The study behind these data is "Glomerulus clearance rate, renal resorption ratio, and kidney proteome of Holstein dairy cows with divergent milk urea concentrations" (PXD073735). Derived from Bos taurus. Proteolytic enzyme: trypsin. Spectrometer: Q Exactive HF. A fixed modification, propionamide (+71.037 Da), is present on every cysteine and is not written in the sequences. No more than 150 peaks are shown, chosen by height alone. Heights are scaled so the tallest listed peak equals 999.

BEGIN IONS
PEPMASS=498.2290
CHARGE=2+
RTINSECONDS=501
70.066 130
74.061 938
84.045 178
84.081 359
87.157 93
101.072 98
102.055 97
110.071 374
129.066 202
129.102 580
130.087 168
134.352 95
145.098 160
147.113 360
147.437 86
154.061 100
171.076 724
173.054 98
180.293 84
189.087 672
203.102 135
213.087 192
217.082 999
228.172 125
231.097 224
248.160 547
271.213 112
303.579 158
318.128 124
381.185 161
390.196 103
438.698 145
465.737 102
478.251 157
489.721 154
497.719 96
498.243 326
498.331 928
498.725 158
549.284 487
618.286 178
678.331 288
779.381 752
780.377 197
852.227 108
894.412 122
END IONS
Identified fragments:
* 147.11 = y1
* 248.16 = y2
* 478.25 = y4
* 549.28 = y5
* 678.33 = y6
* 779.38 = y7
* 390.20 = y7^2
* 894.41 = y8
* 217.08 = b2
* 318.13 = b3
* 129.10 = y1-H2O
* 130.09 = y1-NH3
* 381.19 = y7-H2O^2
* 438.70 = y8-H2O^2
* 74.06 = a1
* 189.09 = a2
* 489.72 = parent-NH3^2
* 203.10 = int(TE-CO)
* 213.09 = int(TE-H2O)
* 231.10 = int(TE)
* 84.05 = imm. E-H2O
* 84.08 = imm. K-NH3
* 102.06 = imm. E
* 780.38 = y7 isotope
Best hit: TDTEATETK - 99%
PTMs: none
Elemental formula: C39H66N10O20
Intensity explained: 64%
Source protein: Small ribosomal subunit protein bS16m (MRPS16, P82915)
Location: 125-133
Neutral mass: 994.443 Da
Residues whose order the peaks leave open: T6-E7